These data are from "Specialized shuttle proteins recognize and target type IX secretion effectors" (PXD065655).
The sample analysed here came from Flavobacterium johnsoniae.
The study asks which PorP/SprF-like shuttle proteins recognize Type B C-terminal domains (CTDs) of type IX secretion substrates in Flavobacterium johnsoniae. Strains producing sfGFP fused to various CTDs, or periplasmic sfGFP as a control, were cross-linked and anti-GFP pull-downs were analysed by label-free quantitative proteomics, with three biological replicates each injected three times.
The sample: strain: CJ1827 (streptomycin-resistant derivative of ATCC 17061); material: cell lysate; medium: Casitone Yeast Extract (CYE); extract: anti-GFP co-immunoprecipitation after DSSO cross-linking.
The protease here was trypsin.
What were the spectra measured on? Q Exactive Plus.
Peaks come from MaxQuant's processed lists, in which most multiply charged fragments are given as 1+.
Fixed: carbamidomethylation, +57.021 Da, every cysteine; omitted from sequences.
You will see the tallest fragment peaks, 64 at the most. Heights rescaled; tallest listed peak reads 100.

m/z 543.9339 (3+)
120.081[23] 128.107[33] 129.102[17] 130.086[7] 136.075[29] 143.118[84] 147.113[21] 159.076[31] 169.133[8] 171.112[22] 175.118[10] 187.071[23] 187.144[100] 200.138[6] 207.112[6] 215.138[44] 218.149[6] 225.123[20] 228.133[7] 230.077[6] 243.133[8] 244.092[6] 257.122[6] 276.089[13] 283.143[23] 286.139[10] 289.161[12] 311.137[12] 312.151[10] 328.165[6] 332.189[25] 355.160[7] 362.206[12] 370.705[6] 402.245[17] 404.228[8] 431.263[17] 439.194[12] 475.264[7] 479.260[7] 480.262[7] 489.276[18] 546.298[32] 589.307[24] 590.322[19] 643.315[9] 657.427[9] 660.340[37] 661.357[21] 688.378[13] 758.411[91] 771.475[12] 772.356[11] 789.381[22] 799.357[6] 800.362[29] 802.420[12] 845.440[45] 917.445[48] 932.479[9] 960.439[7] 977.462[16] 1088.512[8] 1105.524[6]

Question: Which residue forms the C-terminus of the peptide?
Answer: Arginine, symbol R.

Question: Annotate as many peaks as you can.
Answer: 187.144 [a2], 215.138 [b2], 660.340 [y6], 546.298 [y5], 136.075 [imm(Y)], 120.081 [imm(F)], 789.381 [y7], 489.276 [y4], 402.245 [y3], 977.462 [y9], 289.161 [y2], 362.206 [b3], 439.194 [internal FYQ], 772.356 [y7-NH3], 175.118 [y1], 643.315 [y6-NH3], 960.439 [y9-NH3], 1105.524 [y10]

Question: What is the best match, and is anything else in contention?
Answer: TIFYQSTENGSINR
Match confidence: firm, 99%
Alternatives: nothing close

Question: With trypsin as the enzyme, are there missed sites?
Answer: None were missed.

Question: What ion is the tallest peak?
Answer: The peak at m/z 187.144 comes from a2, that is, the first 2 residues (TI), charge 1+, minus CO.

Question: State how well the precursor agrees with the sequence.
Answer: Theoretical m/z 543.9338; mass error +0.3 ppm.